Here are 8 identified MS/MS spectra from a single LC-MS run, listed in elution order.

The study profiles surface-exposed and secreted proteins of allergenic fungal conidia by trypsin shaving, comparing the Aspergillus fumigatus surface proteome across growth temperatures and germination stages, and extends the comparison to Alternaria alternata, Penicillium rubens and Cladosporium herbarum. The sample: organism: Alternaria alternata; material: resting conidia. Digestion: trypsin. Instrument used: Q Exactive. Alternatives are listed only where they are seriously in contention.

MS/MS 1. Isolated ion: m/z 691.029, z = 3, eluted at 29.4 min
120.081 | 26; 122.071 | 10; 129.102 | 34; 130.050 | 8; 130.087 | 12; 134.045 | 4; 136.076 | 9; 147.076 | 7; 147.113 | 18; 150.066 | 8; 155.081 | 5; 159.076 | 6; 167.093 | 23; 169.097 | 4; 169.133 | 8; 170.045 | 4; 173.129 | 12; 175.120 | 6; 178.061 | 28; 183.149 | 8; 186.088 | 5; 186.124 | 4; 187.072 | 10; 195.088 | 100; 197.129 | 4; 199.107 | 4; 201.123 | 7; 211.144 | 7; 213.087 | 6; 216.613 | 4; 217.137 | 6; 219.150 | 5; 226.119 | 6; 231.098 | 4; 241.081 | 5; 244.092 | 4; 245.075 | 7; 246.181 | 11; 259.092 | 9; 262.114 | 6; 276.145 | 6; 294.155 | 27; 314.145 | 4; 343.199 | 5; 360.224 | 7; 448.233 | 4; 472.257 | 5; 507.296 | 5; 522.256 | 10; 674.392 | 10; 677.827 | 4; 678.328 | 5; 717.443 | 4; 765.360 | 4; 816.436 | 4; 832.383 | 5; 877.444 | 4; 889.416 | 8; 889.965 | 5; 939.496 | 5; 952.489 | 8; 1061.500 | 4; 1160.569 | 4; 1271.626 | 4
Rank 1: GHVFEENQRVGTPLFNVK
Estimated confidence: probable, 90%
Also possible: none
Calculated mass: 2070.0647 Da
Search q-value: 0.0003
Protein: Elongation factor 2 (AA0117_g10212, A0A177DKK1)
Measured neutral mass: 2070.065 Da
Order not fixed by the main ion series: G1-H2, F4-T12, P13-L14
Peak annotations: Imm-F at 120.08, y1-H2O at 129.10, y1-NH3 at 130.09, y1 at 147.11, GT internal at 159.08, a2 at 167.09, PL-CO internal at 183.15, b2 at 195.09, TP internal at 199.11, PL internal at 211.14, EE-CO internal at 231.10, EE-H2O internal at 241.08, EN internal at 244.09, y2 at 246.18, EE internal at 259.09, b3-H2O at 276.15, b3 at 294.16, y3-NH3 at 343.20, y3 at 360.22, PLFN internal at 472.26, y4 at 507.30, b12++ at 677.83, b12++ 13C at 678.33

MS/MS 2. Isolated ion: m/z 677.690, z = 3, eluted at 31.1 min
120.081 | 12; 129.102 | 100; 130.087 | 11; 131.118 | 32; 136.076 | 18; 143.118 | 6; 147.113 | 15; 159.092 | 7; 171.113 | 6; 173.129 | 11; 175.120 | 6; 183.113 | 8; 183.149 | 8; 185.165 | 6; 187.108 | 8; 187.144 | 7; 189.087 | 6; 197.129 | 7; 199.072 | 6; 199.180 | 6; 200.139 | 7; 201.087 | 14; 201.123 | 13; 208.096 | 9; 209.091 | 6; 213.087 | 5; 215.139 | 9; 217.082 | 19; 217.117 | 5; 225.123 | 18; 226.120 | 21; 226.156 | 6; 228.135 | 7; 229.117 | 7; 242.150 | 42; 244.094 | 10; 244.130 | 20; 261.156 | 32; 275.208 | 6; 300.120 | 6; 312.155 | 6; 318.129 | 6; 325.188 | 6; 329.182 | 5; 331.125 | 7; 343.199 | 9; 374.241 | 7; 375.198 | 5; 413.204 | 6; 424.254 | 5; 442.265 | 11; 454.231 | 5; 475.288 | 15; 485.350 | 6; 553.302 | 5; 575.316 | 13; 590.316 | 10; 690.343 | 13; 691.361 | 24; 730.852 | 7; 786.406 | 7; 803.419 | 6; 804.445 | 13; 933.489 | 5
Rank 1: LQVDKVQTDAELTDTINK
Estimated confidence: secure, 99%
Also possible: none
Calculated mass: 2030.0532 Da
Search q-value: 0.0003
Protein: NAD-specific glutamate dehydrogenase (AA0117_g5163, A0A177DJR7)
Measured neutral mass: 2030.048 Da
Order not fixed by the main ion series: L1-Q2, V3-A10
Peak annotations: y1-H2O at 129.10, y1-NH3 at 130.09, y1 at 147.11, b2-NH3 at 225.12, b2 at 242.15, y2-NH3 at 244.13, y2 at 261.16, TDT-H2O internal at 300.12, TDT internal at 318.13, VQT internal at 329.18, VDK internal at 343.20, y3 at 374.24, VDKV internal at 442.27, y4 at 475.29, y5 at 590.32, y6 at 691.36, y7 at 804.45, y8 at 933.49

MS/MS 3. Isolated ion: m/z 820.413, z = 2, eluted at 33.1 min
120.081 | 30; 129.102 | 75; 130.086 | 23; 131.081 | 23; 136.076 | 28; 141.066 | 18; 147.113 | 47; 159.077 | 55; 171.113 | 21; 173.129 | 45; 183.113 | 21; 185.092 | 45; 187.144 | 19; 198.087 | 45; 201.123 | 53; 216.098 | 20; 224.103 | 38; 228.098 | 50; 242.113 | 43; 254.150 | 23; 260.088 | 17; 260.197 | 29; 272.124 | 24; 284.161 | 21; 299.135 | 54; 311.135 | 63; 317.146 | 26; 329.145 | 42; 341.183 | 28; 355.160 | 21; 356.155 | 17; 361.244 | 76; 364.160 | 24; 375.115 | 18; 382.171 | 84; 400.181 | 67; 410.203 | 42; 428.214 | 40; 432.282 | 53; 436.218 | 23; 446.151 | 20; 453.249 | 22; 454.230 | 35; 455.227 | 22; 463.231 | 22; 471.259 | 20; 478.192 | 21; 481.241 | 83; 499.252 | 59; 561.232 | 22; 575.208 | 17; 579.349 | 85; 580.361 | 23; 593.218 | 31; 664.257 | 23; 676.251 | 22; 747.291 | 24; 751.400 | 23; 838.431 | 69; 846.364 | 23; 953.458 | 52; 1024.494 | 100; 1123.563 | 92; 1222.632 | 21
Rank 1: ASGTTVVADSGDFATIK
Estimated confidence: secure, 99%
Also possible: none
Calculated mass: 1638.8101 Da
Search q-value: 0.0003
Protein: Transaldolase (AA0117_g5183, A0A177DIQ1)
Measured neutral mass: 1638.811 Da
Order not fixed by the main ion series: A1-S2, G11-D12
Peak annotations: Imm-F at 120.08, y1-H2O at 129.10, y1-NH3 at 130.09, a2 at 131.08, b2-H2O at 141.07, y1 at 147.11, b2 at 159.08, VA internal at 171.11, TV-CO internal at 173.13, TV-H2O internal at 183.11, b3-H2O at 198.09, TV internal at 201.12, b3 at 216.10, DSG internal at 260.09, y2 at 260.20, b4-H2O at 299.14, b4 at 317.15, y3 at 361.24, DSGD internal at 375.12, b5-H2O at 400.18, y4 at 432.28, b6-H2O at 499.25, y5 at 579.35, y7 at 751.40, y8 at 838.43, y9 at 953.46, y10 at 1024.49, y11 at 1123.56, y12 at 1222.63

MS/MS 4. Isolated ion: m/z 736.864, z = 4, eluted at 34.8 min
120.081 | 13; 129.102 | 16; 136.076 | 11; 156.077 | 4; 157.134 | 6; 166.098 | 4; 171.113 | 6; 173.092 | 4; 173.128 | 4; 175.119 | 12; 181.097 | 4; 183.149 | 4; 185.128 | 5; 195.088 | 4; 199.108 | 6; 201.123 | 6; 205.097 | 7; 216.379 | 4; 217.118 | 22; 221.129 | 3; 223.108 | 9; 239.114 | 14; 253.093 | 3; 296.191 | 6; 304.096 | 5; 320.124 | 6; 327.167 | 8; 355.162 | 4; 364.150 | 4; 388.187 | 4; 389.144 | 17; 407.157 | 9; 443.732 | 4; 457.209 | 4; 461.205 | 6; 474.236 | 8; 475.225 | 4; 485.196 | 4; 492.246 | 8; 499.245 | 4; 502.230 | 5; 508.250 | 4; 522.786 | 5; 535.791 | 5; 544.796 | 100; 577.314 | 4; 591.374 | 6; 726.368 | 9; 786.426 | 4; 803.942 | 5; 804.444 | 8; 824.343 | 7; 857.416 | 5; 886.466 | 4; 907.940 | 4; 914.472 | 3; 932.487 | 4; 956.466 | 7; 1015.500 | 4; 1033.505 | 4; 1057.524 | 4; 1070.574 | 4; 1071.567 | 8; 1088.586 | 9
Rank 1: HTLKDHTAEPTFDTFDPSTPDRLFR
Estimated confidence: probable, 90%
Also possible: none
Calculated mass: 2943.4151 Da
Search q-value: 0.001
Measured neutral mass: 2943.427 Da
Order not fixed by the main ion series: H1-T2, L3-E9, F12-D13, T14-D16, P17-D21, R22-F24
Peak annotations: Imm-F at 120.08, PT-CO internal at 171.11, TA internal at 173.09, y1 at 175.12, PT-H2O internal at 181.10, PT internal at 199.11, b2 at 239.11, DH internal at 253.09, y4++ at 296.19, TFD internal at 364.15, b8-H2O++ at 443.73, PTFD internal at 461.21, b9-H2O++ at 508.25, y9-H2O++ at 535.79, y9++ at 544.80, b5-H2O at 577.31, y4 at 591.37, y12++ at 726.37, y6-NH3 at 786.43, y14++ at 857.42, y15++ at 907.94, y16++ at 956.47, b9-H2O at 1015.50, b9 at 1033.51, y9-H2O at 1070.57, y9-NH3 at 1071.57, y9 at 1088.59

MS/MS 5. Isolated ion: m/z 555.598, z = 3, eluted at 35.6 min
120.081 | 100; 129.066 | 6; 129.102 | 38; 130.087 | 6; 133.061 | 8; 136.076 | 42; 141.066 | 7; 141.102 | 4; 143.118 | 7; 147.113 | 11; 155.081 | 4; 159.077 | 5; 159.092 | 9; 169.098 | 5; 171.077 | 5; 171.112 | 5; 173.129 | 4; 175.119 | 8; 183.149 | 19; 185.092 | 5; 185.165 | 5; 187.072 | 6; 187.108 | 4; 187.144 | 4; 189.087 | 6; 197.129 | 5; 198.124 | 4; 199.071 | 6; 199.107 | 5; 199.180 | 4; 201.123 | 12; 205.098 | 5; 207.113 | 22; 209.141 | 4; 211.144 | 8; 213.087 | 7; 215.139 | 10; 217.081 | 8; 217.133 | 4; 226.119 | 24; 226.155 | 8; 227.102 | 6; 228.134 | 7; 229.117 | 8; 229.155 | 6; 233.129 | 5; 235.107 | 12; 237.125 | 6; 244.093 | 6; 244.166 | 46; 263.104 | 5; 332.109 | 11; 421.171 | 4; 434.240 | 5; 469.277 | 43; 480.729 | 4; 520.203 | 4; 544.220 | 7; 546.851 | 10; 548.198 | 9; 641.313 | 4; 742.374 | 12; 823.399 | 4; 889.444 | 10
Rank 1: AYTDDPIFGTDPQPK
Estimated confidence: probable, 90%
Also possible: none
Calculated mass: 1663.7730 Da
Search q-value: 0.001
Protein: Extracellular metalloprotease (CC77DRAFT_1040447, A0A177DM86)
Measured neutral mass: 1663.772 Da
Order not fixed by the main ion series: A1-Y2, T3-I7, G9-D11, P12-Q13
Peak annotations: Imm-F at 120.08, y1-H2O at 129.10, y1-NH3 at 130.09, Imm-Y at 136.08, GT-H2O internal at 141.07, y1 at 147.11, GT internal at 159.08, PI-CO internal at 183.15, DP-CO internal at 185.09, TD-CO internal at 189.09, PQ-CO internal at 198.12, TD-H2O internal at 199.07, FG internal at 205.10, a2 at 207.11, PI internal at 211.14, DP internal at 213.09, TD internal at 217.08, PQ internal at 226.12, y2-H2O at 226.16, b2 at 235.11, y2 at 244.17, TDD internal at 332.11, FGTD internal at 421.17, y4 at 469.28, b5-H2O at 548.20, y7 at 742.37, y8 at 889.44

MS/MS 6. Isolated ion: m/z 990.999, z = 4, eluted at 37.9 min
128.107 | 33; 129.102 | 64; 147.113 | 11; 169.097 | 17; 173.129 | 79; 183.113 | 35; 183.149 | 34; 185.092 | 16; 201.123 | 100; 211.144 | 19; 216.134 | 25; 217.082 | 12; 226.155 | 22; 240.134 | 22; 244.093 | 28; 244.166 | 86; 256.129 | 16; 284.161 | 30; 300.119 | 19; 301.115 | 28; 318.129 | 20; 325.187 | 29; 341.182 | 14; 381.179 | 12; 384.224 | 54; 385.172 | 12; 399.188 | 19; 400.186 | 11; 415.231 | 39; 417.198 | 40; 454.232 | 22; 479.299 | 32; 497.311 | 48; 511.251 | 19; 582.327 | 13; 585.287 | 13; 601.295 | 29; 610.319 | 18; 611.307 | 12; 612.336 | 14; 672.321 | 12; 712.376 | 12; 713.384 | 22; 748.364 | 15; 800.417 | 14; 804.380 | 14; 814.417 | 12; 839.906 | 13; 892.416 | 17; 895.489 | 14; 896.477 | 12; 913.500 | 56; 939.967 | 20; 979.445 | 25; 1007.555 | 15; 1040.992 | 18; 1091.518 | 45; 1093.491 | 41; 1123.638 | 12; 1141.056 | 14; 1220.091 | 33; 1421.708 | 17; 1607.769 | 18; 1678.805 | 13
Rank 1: VTTDPASKIPINEGVGTVTSDSLAGESLKNSGSFGEGNPK
Estimated confidence: secure, 99%
Also possible: none
Calculated mass: 3959.9600 Da
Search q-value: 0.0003
Protein: SMP domain-containing protein (AA0117_g7295, A0A177DEP0)
Measured neutral mass: 3959.967 Da
Order not fixed by the main ion series: V1-T2, T3-D4, P5-A6, P10-I11, N12-G14, G16-T17, S20-D21, S22-L23, G25-E26, S27-K29, G32-S33, G35-E36, G37-N38
Peak annotations: y1-H2O at 129.10, y1 at 147.11, PA internal at 169.10, a2 at 173.13, b2-H2O at 183.11, IP-CO internal at 183.15, b2 at 201.12, IP internal at 211.14, SK internal at 216.13, TD internal at 217.08, y2-H2O at 226.16, NE internal at 244.09, y2 at 244.17, PAS internal at 256.13, b3-H2O at 284.16, TTD-H2O internal at 300.12, NEG internal at 301.12, TTD internal at 318.13, PIN internal at 325.19, y3-NH3 at 341.18, PASK internal at 384.22, TDPA internal at 385.17, b4-H2O at 399.19, NEGV internal at 400.19, y4 at 415.23, b4 at 417.20, PINE internal at 454.23, PASKI internal at 497.31, PINEG internal at 511.25, b6 at 585.29, y6 at 601.30, PINEGV internal at 610.32, b7 at 672.32, b14++ at 712.38, y7 at 748.36, b8 at 800.42, y17++ at 839.91, y9 at 892.42, b9-H2O at 895.49, b9-NH3 at 896.48, b9 at 913.50, y19++ at 939.97, y10 at 979.45, y21++ at 1040.99, y22++ at 1091.52, y11 at 1093.49, b11 at 1123.64, y23++ at 1141.06, y25++ at 1220.09, y14 at 1421.71, y16 at 1607.77, y17 at 1678.81

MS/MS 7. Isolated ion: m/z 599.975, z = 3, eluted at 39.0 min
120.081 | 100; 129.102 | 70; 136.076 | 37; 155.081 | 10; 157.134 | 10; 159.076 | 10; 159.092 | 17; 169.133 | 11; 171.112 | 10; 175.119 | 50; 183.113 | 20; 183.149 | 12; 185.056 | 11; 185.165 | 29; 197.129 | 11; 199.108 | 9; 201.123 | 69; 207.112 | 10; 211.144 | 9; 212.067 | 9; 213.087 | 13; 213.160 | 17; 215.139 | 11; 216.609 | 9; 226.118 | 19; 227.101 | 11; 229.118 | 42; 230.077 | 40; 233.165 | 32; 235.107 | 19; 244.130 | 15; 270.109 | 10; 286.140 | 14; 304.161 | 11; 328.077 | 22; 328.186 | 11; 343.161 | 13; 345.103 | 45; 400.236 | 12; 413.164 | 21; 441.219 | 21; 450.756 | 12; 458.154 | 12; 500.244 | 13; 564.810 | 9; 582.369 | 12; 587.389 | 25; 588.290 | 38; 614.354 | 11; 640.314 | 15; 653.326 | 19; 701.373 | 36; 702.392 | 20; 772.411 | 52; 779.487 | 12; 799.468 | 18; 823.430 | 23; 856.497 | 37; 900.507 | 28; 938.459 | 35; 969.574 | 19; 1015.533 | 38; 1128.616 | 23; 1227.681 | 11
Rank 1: (+42.01)-ADNDIVIDKALFHER
Estimated confidence: secure, 99%
Also possible: none
Calculated mass: 1796.9057 Da
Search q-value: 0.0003
Measured neutral mass: 1796.903 Da
Order not fixed by the main ion series: A1-D4
Peak annotations: Imm-F at 120.08, y1 at 175.12, y2 at 304.16, DIV internal at 328.19, NDI internal at 343.16, DND internal at 345.10, y3 at 441.22, y7++ at 450.76, b4 at 458.15, y9++ at 564.81, y4 at 588.29, y10++ at 614.35, y5 at 701.37, y6 at 772.41, y7 at 900.51, y8 at 1015.53, y9 at 1128.62, y10 at 1227.68

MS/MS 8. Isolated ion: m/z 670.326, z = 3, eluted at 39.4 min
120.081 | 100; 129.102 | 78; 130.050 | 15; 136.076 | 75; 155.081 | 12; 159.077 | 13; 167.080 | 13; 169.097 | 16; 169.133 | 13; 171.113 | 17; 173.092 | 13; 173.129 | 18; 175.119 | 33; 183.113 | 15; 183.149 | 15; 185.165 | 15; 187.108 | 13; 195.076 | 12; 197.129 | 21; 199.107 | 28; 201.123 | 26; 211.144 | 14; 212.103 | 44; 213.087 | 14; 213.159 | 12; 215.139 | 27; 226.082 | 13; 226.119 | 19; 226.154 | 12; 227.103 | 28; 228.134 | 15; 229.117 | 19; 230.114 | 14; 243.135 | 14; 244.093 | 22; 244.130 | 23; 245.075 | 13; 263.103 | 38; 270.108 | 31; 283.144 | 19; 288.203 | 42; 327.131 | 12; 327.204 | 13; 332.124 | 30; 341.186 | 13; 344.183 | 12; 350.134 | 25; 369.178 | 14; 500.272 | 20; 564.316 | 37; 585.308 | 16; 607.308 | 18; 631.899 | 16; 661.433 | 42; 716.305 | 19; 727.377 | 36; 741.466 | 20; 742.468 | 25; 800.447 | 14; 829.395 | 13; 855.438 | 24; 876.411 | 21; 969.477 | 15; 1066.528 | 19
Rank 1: KDDVEELNPNQYFEIR
Estimated confidence: secure, 99%
Also possible: none
Calculated mass: 2007.9538 Da
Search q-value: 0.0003
Measured neutral mass: 2007.956 Da
Order not fixed by the main ion series: K1-D2, D3-E6, F13-E14
Peak annotations: Imm-F at 120.08, Imm-Y at 136.08, y1 at 175.12, b2-H2O at 226.12, b2-NH3 at 227.10, b2 at 244.13, y2 at 288.20, y4 at 564.32, b6 at 716.31, y5 at 727.38, b7 at 829.40, y6 at 855.44, y7 at 969.48, y8 at 1066.53